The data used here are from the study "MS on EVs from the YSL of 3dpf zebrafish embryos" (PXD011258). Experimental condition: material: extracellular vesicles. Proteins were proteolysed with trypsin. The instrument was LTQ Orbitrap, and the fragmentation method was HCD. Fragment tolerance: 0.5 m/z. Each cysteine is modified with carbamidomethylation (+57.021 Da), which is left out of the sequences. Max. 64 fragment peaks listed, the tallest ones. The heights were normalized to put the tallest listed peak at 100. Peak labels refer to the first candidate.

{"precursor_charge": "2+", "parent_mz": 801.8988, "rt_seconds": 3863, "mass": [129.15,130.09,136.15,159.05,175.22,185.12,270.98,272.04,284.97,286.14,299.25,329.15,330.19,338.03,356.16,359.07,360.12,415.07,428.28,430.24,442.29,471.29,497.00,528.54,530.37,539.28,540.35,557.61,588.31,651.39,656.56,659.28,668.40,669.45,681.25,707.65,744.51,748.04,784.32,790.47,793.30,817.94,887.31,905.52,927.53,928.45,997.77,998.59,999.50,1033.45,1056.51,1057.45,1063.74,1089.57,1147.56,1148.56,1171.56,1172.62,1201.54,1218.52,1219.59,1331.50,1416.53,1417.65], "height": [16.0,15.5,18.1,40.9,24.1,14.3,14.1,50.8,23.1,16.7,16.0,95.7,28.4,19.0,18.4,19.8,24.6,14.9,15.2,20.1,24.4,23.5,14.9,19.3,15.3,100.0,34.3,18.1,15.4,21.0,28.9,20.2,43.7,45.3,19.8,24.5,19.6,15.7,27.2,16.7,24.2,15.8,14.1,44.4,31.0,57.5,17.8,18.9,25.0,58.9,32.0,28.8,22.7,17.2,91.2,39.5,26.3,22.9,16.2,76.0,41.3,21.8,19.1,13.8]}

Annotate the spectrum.
mz,ion
175.22,y1
272.04,b3
359.07,y3
428.28,a5
430.24,y4
681.25,b7-NH3
790.47,y7
905.52,y8
1033.45,y9
1147.56,y10
1148.56,y10 M+1
1201.54,y11-NH3
1218.52,y11
1219.59,y11 M+1
1331.50,y12

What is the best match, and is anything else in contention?
GDVLANQDTCVAALR - 0.99

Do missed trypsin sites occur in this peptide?
No missed cleavages.

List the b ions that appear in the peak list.
b3.